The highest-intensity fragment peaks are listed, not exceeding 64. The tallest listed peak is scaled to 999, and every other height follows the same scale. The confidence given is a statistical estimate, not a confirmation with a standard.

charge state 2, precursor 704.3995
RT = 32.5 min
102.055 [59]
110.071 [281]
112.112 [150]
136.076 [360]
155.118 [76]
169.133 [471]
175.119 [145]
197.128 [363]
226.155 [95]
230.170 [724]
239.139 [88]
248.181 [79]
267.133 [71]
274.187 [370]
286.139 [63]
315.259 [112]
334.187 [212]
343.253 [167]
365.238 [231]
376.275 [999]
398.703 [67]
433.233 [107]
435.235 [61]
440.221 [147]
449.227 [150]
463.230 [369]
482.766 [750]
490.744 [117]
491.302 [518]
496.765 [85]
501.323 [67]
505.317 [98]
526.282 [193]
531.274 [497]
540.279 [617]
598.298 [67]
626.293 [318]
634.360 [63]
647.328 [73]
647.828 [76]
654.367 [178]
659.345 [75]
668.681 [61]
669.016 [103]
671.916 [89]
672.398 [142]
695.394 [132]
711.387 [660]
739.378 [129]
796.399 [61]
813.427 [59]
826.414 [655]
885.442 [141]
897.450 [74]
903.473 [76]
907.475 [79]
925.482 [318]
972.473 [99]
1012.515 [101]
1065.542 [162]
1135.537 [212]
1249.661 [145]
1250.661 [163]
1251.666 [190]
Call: (tmt)-LGTSWEEK(tmt)
Probability: 0.60
Neutral mass: 1406.784 Da
Peak identities: 102.055 = Imm-E, 230.170 = intact tag, 315.259 = a1, 343.253 = b1, 376.275 = y1, 501.323 = b3, 505.317 = y2, 634.360 = y3, 695.394 = p-H2O²⁺, 903.473 = b6, 907.475 = y5, 1065.542 = y7

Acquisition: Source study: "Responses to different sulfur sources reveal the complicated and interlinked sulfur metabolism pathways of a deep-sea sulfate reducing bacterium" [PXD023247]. The sample was obtained from Oceanidesulfovibrio marinus. Recorded for this sample: run type: fraction series; strain: CS1; material: cells. Proteolytic enzyme: trypsin. Instrument and fragmentation method: Q Exactive Plus, HCD.